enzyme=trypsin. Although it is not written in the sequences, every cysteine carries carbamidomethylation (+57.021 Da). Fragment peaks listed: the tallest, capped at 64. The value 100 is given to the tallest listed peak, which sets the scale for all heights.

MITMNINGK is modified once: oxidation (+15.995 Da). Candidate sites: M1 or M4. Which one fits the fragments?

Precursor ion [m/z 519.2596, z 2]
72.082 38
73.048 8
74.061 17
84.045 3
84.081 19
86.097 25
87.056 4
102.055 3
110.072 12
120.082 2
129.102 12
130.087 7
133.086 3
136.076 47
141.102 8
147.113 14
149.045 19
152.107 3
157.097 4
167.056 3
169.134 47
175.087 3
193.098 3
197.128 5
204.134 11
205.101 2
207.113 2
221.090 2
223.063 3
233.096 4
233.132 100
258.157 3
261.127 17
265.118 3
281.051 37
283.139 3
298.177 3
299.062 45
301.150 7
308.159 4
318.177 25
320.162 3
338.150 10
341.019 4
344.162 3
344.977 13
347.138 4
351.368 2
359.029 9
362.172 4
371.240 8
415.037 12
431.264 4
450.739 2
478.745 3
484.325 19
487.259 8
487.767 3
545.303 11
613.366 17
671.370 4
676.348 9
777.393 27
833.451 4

There is a fit between b2 at 261.127, y6 at 676.348 and y7 at 777.393 and M1, and none between b2 at 261.127, y6 at 676.348 and y7 at 777.393 and M4. The site is M1, and the peptide is written M(+15.99)ITMNINGK.

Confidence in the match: 0.99
Fragment ions:
147.113,y1
204.134,y2
318.177,y3
431.264,y4
545.303,y5
676.348,y6
777.393,y7
261.127,b2
362.172,b3
129.102,y1-H2O
130.087,y1-NH3
301.150,y3-NH3
197.128,b2-CH4SO
298.177,b3-CH4SO
344.162,b3-H2O
233.132,a2
487.259,prec-CH4SO^2
347.138,internal-TMN
74.061,Imm-T
84.081,Imm-K-NH3
86.097,Imm-L/I
87.056,Imm-N